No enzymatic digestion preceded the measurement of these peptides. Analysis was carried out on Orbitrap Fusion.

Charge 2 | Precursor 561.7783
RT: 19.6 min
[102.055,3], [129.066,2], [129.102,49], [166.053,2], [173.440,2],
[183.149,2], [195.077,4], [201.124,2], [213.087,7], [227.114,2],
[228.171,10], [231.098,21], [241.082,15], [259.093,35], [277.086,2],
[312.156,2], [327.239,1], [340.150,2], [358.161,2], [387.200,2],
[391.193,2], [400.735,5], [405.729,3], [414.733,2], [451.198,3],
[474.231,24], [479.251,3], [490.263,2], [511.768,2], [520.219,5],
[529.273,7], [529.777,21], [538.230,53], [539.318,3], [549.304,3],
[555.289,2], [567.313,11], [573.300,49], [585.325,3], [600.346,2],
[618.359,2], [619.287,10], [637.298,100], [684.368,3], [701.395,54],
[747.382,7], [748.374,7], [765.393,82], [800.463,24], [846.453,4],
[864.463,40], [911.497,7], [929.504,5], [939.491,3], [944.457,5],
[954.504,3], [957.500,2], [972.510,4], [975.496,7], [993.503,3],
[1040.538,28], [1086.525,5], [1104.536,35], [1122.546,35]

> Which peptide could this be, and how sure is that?
  EEVKVSREM[+15.9949] (0.99)

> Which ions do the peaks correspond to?
102.055: a1+
166.053: y1+
228.171: internal-VK
231.098: a2+
241.082: b2-H2O+
259.093: b2+
277.086: y2-H2O+
327.239: internal-VKV
340.150: b3-H2O+
358.161: b3+
387.200: y3-CH4SO+
405.729: b7-H2O++
414.733: b7++
451.198: y3+
474.231: y4-CH4SO+
479.251: b8++
520.219: y4-H2O+
529.777: prec-CH4SO++
538.230: y4+
567.313: b5-H2O+
573.300: y5-CH4SO+
585.325: b5+
619.287: y5-H2O+
637.298: y5+
701.395: y6-CH4SO+
747.382: y6-H2O+
765.393: y6+
800.463: y7-CH4SO+
846.453: y7-H2O+
864.463: y7+
929.504: a8+
939.491: b8-H2O+
957.500: b8+
975.496: y8-H2O+
993.503: y8+
1122.546: prec+

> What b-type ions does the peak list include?
b2, b3, b5, b7 and b8.

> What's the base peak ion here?
Assignment for m/z 637.298: y5+, i.e. the last 5 residues (VSREM), charge 1+.